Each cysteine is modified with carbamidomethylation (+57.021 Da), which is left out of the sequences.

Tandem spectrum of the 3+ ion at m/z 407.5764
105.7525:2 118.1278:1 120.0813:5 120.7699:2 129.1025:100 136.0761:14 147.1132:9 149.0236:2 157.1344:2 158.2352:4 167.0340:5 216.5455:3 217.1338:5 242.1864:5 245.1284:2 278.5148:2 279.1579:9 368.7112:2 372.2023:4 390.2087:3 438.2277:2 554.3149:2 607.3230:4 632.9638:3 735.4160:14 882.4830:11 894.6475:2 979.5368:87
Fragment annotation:
ion	m/z
y1	147.1132
y5	607.3230
y6	735.4160
y7	882.4830
y8	979.5368
y9(2+)	554.3149
b2	242.1864
y1-H2O	129.1025
int(PF-CO)	217.1338
int(PF)	245.1284
imm F	120.0813
ID: IKPFKNQAFK
Confidence: 99%
Mods: none
Elemental formula: C59H93N15O13
Monoisotopic mass: 1219.7077 Da
Error: -0.3 ppm
Matched intensity: 80%
Bond coverage: 6 of 9
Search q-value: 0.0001
From protein: Alkyl hydroperoxide reductase C (ahpC, P0AE10)
Position in protein: 8-17

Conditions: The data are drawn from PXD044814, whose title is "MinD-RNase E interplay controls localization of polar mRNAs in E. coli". The sample is from Escherichia coli. Minicells purified and lysed; anti-GFP pull-down of MS2-GFP-bound mRNA-protein complexes; on-bead trypsin digestion, C18 stage tips; nano-UPLC (Easy-nLC1000) 240-min gradient on Q Exactive Plus, HCD; MaxQuant/Perseus analysis. The digest was prepared with trypsin. Which instrument? Q Exactive Plus. The software merged each recognised isotope cluster into one peak at charge 1.